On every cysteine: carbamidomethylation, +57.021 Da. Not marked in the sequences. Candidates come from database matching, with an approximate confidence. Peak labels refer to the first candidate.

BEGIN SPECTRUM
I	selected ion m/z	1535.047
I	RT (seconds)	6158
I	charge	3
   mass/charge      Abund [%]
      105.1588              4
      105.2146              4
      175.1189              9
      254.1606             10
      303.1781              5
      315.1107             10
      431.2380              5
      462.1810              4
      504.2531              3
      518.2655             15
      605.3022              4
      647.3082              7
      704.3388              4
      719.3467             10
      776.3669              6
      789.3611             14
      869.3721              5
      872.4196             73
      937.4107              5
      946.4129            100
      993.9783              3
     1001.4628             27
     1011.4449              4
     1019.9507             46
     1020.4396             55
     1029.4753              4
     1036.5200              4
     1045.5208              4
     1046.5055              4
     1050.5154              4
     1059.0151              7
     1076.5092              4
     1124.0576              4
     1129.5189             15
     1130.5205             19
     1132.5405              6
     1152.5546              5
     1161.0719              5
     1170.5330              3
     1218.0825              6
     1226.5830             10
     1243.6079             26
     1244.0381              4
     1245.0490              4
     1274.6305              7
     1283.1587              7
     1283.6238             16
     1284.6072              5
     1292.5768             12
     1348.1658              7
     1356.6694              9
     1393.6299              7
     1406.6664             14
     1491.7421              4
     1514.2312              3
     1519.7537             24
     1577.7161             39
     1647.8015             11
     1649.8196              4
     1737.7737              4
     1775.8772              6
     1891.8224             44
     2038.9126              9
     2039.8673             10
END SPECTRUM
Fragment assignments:
175.1189,y1
303.1781,y2
431.2380,y3
518.2655,y4
647.3082,y5
872.4196,y7
1129.5189,y9
1292.5768,y10
1393.6299,y11
1577.7161,y13
789.3611,y13²⁺
1737.7737,y14
869.3721,y14²⁺
1891.8224,y16
946.4129,y16²⁺
2038.9126,y17
1019.9507,y17²⁺
1076.5092,y18²⁺
1170.5330,y20²⁺
1244.0381,y21²⁺
254.1606,b2
504.2531,b4
605.3022,b5
719.3467,b6
776.3669,b7
1001.4628,b9
1130.5205,b10
1243.6079,b11
1406.6664,b12
1519.7537,b13
1647.8015,b14
1775.8772,b15
1059.0151,b19²⁺
1132.5405,b20²⁺
1161.0719,b21²⁺
1226.5830,b22²⁺
1356.6694,b24²⁺
937.4107,y16-H2O²⁺
1011.4449,y17-NH3²⁺
993.9783,b18-NH3²⁺
1050.5154,b19-NH3²⁺
1124.0576,b20-NH3²⁺
1152.5546,b21-NH3²⁺
1218.0825,b22-NH3²⁺
1274.6305,b23-NH3²⁺
1348.1658,b24-NH3²⁺
315.1107,internal-PGC
462.1810,internal-FPGC
Top candidate: RPSYTNGPQEIYIQQGNGIFGMIFPGCPSTYQEPQESQQR
Certainty: 0.99
Elemental formula: C201H300N56O65S2 | Intensity explained: 83%

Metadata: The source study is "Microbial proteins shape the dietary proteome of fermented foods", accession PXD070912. The proteins were cleaved with trypsin. Measured on Orbitrap Exploris 480 (HCD).